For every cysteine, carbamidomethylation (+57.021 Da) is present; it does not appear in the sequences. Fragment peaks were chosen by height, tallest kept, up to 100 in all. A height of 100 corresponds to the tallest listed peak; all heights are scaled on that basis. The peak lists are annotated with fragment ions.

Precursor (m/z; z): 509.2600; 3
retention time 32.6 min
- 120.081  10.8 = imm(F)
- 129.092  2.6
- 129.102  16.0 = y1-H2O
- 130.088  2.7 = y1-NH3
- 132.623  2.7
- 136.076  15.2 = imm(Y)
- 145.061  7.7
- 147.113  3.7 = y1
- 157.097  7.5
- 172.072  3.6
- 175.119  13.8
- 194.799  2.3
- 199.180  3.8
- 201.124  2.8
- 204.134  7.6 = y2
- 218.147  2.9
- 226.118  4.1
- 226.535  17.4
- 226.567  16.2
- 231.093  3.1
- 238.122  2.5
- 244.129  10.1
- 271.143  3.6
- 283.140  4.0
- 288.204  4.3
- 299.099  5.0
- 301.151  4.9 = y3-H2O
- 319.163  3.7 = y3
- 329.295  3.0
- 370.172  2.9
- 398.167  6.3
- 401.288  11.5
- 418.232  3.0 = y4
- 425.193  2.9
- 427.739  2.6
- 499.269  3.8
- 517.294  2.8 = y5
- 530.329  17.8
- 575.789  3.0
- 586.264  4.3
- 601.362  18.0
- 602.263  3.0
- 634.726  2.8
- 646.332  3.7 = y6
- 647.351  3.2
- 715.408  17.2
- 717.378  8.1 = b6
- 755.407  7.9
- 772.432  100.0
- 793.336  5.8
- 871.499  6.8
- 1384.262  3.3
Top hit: FIRDQGYEVVDGK
Reliability: very strong
Calculated mass: 1524.7573 Da
Precursor error: +0.6 ppm
Cleavages seen: 7 of 12
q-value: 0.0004
Residues the ladder does not order: F1-G6
Probably mixed in: SGVGNAELLR/2 at m/z 508.28, with b2 145.061, y1 175.119, b3 244.129, y2 288.204, y3 401.288, y4 530.329, y6 715.408, y7 772.432, y8 871.499

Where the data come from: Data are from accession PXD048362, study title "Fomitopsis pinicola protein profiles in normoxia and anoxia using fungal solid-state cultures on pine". Material from Fomitopsis pinicola was analysed. The protease here was trypsin. Mass spectrometer: Orbitrap Exploris 480.